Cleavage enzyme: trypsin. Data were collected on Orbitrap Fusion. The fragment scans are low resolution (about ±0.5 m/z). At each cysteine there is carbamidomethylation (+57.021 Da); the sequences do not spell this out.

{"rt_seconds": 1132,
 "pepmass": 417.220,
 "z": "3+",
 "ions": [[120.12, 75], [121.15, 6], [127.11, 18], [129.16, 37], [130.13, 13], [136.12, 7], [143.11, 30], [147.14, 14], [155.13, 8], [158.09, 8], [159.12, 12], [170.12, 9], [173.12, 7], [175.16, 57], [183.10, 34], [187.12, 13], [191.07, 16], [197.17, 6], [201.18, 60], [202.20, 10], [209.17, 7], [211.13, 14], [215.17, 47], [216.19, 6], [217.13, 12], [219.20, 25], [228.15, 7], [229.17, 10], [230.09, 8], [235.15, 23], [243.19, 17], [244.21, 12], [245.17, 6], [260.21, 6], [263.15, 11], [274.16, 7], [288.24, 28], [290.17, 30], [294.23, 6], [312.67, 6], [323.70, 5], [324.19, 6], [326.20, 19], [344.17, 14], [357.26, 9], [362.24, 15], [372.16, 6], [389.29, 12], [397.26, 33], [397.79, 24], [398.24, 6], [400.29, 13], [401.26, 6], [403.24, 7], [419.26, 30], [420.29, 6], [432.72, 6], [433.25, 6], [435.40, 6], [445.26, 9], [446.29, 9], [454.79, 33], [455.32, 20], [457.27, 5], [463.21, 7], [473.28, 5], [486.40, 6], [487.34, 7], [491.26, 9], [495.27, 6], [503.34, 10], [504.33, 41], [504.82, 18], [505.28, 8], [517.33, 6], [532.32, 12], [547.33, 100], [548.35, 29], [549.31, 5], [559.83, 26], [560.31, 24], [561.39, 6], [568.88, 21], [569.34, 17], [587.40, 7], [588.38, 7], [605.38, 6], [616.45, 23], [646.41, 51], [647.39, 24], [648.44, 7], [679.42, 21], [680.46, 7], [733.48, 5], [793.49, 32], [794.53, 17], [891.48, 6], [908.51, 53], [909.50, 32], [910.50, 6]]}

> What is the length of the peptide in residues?
The peptide is 10 residues long.

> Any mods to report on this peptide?
No reportable modification.

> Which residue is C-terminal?
That is arginine (R).

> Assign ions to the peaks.
175.16	y1 +R
290.17	y2 +D
419.26	y3 +E
547.33	y4 +K
274.16	y4++
646.41	y5 +V
323.70	y5++
793.49	y6 +F
397.26	y6++
908.51	y7 +D
454.79	y7++
504.33	y8++ +V
568.88	y9++ +E
243.19	b2 +IE
457.27	b4 +VD
891.48	y7-NH3
215.17	a2
120.12	immonium F
420.29	y3 13C
548.35	y4 13C
647.39	y5 13C
794.53	y6 13C
909.50	y7 13C

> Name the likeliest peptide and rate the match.
IEVDFVKEDR
Est. probability: 99%

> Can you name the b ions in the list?
b2 and b4.

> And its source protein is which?
NADH dehydrogenase (Ubiquinone) 30 kDa subunit (Nmar_0278, A9A346), residues 56 to 65.

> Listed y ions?
y1, y2, y3, y4, y5, y6, y7, y8 and y9.

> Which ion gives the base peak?
The peak at m/z 547.33 comes from y4, that is, the last 4 residues (KEDR), charge 1+.